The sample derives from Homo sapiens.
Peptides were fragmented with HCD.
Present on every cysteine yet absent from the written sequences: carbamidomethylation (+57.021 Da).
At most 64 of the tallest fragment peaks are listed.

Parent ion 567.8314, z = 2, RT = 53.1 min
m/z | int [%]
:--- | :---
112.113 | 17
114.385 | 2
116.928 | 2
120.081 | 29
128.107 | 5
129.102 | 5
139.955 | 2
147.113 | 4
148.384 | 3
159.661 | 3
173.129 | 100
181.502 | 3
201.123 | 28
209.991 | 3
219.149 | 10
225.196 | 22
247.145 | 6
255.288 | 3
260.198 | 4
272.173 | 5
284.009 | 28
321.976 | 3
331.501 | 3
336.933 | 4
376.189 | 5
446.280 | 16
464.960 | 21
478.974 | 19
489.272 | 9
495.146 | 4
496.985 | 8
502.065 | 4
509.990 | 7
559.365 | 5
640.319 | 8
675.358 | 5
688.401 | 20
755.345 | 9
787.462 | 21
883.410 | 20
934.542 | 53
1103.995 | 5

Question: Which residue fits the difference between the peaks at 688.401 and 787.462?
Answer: A gap of 99.061 fits valine (V), residue mass 99.068.

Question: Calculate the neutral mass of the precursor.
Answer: Mass (neutral) 1133.648 Da, computed as (m/z − 1.00728) × 2.

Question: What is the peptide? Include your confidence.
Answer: TVFVELWLK
How sure: 99%

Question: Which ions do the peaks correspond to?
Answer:
ion	m/z
y1	147.113
y2	260.198
y3	446.280
y4	559.365
y5	688.401
y6	787.462
y7	934.542
b2	201.123
y1-H2O	129.102
a2	173.129
internal VF-CO	219.149
internal VF	247.145
internal FVE	376.189
internal FVEL	489.272
imm. F	120.081

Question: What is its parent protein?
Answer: PRAME family member 11 (PRAMEF11, O60813), residues 150 to 158; the same sequence is also encoded elsewhere (other genes: 8).

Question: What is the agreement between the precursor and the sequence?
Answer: The theoretical value, m/z 567.8315, yields a relative error of -0.2 ppm.